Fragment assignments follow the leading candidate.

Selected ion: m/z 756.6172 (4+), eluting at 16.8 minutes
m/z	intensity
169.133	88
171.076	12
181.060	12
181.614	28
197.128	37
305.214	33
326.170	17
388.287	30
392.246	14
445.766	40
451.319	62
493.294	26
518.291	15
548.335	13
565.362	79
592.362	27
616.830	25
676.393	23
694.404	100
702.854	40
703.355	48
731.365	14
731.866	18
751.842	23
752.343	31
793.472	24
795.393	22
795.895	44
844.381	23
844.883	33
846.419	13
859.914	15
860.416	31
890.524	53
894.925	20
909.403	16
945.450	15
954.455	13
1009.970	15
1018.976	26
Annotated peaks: 451.319 y1 +K(tmtpro), 565.362 y2 +N, 694.404 y3 +E, 793.472 y4 +V, 890.524 y5 +P, 445.766 y5++, 392.246 b1 +(tmtpro)-S, 493.294 b2 +T, 592.362 b3 +V, 518.291 b7++, 751.842 b11++, 844.381 b13++ +GQ, 548.335 y2-NH3, 676.393 y3-H2O, 616.830 b9-H3PO4++, 702.854 b11-H3PO4++, 731.365 b12-H3PO4++, 795.393 b13-H3PO4++, 859.914 b14-H3PO4++, 169.133 int. PV-CO, 197.128 int. PV, 326.170 int. EPV, 305.214 cleaved tag, 703.355 b11-H3PO4++ 13C, 731.866 b12-H3PO4++ 13C, 752.343 b11++ 13C, 844.883 b13++ 13C
Shortlist:
- (tmtpro)-STVTGERQS(ph)GDGQESTEPVENK(tmtpro), probability 75%
- (tmtpro)-STVT(ph)GERQSGDGQESTEPVENK(tmtpro), probability 20%
Protein: Protein CASC3 (CASC3, O15234) | Protein positions: 140-161 | Species: Homo sapiens

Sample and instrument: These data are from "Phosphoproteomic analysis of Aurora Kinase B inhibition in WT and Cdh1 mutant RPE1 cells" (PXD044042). Organism: Homo sapiens. Sample conditions: strain: RPE1; material: cells; tmt mix: wild type and Cdh1 mutant, barasertib and untreated. The sample was digested using trypsin. Fragmentation was carried out by HCD, with Orbitrap Eclipse as the instrument.